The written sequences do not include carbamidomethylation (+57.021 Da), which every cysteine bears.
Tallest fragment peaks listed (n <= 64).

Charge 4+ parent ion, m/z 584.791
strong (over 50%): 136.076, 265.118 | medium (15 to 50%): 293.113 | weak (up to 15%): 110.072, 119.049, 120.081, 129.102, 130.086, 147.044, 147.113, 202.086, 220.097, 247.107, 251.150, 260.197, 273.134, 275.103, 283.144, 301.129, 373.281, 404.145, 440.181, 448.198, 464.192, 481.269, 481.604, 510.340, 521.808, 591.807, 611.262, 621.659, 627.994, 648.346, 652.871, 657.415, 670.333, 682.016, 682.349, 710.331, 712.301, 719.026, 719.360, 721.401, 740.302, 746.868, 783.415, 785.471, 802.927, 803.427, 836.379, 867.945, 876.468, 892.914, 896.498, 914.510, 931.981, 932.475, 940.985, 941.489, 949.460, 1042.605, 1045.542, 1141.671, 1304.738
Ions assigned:
m/z 110.072: Imm-H
m/z 120.081: Imm-F
m/z 129.102: y1-H2O
m/z 130.086: y1-NH3
m/z 136.076: Imm-Y
m/z 147.113: y1
m/z 251.150: int HL
m/z 260.197: y2
m/z 265.118: a2
m/z 273.134: int YH-CO
m/z 275.103: b2-H2O
m/z 293.113: b2
m/z 301.129: int YH
m/z 373.281: y3
m/z 440.181: int YEF
m/z 448.198: int FYH
m/z 464.192: int YHY
m/z 481.269: y11^3
m/z 481.604: y11^3 iso1
m/z 510.340: y4
m/z 521.808: y8^2
m/z 611.262: int FYHY
m/z 652.871: y10^2
m/z 682.016: y15^3
m/z 682.349: y15^3 iso1
m/z 721.401: y11^2
m/z 785.471: y6
m/z 802.927: y12^2
m/z 803.427: y12^2 iso1
m/z 876.468: y13^2
m/z 896.498: y7-H2O
m/z 914.510: y7
m/z 931.981: y14-H2O^2
m/z 932.475: y14-NH3^2
m/z 940.985: y14^2
m/z 941.489: y14^2 iso1
m/z 1042.605: y8
m/z 1141.671: y9
m/z 1304.738: y10
Likeliest peptide: YEYEFYHYVKEQFHLLK (99%)
Modified residues: none; Elemental formula: C115H154N24O29; Species: Homo sapiens; Neutral mass: 2335.135 Da

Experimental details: The sample comes from Homo sapiens. Cleavage enzyme: trypsin. These are HCD spectra.